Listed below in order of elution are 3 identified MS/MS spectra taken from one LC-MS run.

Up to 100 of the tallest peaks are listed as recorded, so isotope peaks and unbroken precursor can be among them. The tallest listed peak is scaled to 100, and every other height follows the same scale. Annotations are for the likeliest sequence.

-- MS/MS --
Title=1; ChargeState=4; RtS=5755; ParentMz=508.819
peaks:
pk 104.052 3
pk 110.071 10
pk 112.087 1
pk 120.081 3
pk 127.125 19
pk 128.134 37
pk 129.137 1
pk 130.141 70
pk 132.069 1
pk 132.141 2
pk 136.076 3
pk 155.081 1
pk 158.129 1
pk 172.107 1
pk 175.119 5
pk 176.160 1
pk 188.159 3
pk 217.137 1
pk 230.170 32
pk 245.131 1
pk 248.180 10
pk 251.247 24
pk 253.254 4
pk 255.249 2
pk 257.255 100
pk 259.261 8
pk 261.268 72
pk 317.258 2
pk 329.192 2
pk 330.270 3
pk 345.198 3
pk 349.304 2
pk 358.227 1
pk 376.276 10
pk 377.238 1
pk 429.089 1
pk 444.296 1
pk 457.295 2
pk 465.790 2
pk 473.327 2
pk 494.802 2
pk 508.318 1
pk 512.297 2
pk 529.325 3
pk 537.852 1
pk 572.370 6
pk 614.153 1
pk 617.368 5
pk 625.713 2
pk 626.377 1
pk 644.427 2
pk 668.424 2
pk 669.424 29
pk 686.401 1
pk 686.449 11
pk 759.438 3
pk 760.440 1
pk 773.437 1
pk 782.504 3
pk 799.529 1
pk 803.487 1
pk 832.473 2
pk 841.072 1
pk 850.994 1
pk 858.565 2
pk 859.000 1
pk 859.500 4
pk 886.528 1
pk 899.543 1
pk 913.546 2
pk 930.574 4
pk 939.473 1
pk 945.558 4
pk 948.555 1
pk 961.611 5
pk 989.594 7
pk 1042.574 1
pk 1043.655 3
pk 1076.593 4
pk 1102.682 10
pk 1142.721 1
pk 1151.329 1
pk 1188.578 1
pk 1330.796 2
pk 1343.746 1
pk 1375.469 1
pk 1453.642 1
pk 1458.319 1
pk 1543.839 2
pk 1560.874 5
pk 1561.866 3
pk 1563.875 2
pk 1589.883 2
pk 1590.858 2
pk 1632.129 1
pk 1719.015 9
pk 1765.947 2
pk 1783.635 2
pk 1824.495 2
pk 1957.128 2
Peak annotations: 104.052 imm M, 112.087 imm R-NH3, 127.125 reporter ion, 128.134 reporter ion, 129.137 reporter ion, 130.141 reporter ion, 230.170 intact tag, 345.198 b1, 376.276 y1, 465.790 y6^2, 572.370 y3-NH3, 617.368 b7^2, 669.424 y4-NH3, 686.449 y4, 782.504 y5-NH3, 799.529 y5, 803.487 b3, 913.546 y6-NH3, 930.574 y6, 989.594 b5, 1043.655 y7, 1102.682 b6, 1142.721 y8, 1330.796 y10
Leading candidate: [TMT6plex]-DK[TMT6plex]TSVIMIPGRK[TMT6plex]
Chance of being right: 99%
Calculated mass: 2031.2483 Da; Intensity explained: 42%; Stretches of unproven order: P9-R11

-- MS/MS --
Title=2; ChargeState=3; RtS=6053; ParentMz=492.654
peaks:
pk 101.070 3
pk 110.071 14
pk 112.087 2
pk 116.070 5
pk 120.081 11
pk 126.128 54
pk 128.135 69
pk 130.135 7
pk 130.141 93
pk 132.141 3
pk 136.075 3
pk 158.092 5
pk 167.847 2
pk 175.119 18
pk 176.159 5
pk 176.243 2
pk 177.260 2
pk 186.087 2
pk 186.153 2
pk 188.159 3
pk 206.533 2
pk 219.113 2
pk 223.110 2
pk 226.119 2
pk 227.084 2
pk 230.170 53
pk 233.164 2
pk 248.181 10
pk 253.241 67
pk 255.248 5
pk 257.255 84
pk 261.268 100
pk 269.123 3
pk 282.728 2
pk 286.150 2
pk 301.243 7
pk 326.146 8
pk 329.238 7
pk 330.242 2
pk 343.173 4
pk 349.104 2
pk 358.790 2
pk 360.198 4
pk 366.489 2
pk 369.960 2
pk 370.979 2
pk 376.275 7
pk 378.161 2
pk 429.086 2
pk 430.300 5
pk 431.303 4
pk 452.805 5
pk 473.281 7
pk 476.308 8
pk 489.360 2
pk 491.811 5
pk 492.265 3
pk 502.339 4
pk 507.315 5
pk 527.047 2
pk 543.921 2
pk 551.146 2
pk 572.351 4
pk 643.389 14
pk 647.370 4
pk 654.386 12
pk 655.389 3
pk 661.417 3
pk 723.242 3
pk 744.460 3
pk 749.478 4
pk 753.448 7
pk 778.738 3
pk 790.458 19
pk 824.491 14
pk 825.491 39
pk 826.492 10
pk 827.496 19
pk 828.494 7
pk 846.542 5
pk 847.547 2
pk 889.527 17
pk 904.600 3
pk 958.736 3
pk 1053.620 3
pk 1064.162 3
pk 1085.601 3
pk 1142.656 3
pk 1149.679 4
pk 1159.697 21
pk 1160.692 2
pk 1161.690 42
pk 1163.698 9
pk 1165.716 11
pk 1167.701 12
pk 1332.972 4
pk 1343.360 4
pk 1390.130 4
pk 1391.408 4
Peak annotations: 101.070 imm Q, 112.087 imm R-NH3, 120.081 imm F, 126.128 reporter ion, 128.135 reporter ion, 130.135 reporter ion, 130.141 reporter ion, 158.092 y1-NH3, 175.119 y1, 230.170 intact tag, 286.150 y2-NH3, 343.173 y3-NH3, 360.198 y3, 452.805 b4^2, 473.281 y4, 502.339 b5^2, 572.351 y5, 643.389 y6, 790.458 y7, 889.527 y8, 904.600 b4
Leading candidate: [TMT6plex]-K[TMT6plex]VFAVIGQR
Chance of being right: 90%
Calculated mass: 1474.9390 Da; Intensity explained: 37%; Stretches of unproven order: G7-Q8

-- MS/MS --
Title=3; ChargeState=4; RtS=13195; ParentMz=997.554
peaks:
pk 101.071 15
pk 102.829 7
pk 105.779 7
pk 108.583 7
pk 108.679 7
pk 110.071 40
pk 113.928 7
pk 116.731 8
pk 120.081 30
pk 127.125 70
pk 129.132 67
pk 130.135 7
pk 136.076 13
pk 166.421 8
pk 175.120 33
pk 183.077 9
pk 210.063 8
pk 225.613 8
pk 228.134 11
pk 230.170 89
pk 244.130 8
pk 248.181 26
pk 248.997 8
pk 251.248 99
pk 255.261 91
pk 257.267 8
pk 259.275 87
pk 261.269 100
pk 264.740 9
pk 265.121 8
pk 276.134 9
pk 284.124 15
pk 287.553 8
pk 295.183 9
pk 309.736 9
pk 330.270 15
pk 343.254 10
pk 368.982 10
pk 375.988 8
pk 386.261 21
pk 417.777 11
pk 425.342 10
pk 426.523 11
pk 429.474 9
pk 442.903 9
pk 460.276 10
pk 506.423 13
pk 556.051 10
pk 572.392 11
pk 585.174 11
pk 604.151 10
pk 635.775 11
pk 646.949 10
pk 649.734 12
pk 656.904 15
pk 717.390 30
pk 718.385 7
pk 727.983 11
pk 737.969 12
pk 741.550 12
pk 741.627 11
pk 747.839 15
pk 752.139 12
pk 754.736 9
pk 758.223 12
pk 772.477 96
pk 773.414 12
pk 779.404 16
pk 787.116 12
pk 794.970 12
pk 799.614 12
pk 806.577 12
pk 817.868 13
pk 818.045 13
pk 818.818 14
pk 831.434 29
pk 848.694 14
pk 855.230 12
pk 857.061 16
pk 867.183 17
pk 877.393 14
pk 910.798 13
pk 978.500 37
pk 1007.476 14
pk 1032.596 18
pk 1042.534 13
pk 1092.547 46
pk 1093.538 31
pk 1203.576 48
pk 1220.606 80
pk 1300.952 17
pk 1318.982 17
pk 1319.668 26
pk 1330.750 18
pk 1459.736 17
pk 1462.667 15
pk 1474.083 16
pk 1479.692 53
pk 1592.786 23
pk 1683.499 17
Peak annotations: 101.071 imm Q, 110.071 imm H, 120.081 imm F, 127.125 reporter ion, 129.132 reporter ion, 130.135 reporter ion, 136.076 imm Y, 175.120 y1, 183.077 b2-H2O, 230.170 intact tag, 244.130 internal TAA, 284.124 b3-H2O, 717.390 y6, 772.477 b5, 831.434 y7, 978.500 y8, 1032.596 b7, 1092.547 y9, 1203.576 y10-NH3, 1220.606 y10, 1319.668 y11, 1330.750 b10, 1462.667 y12-NH3, 1479.692 y12, 1592.786 y13
Leading candidate: [Acetyl]-SATLK[TMT6plex]PYLNAIK[TMT6plex]HTLTAAIC[Carbamidomethyl]VQNFNSQVVER
Chance of being right: 90%
Calculated mass: 3986.1817 Da; Intensity explained: 43%; Stretches of unproven order: S1-K5, P6-Y7, L8-A10, I11-A18, S26-E30

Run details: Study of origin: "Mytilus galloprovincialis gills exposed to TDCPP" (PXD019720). Biological source: Mytilus galloprovincialis. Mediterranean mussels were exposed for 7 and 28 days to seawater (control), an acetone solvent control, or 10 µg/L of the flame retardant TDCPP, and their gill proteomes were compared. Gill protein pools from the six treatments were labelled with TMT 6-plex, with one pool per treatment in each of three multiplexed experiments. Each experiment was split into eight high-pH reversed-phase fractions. enzyme=trypsin. Acquisition instrument: LTQ Orbitrap Elite.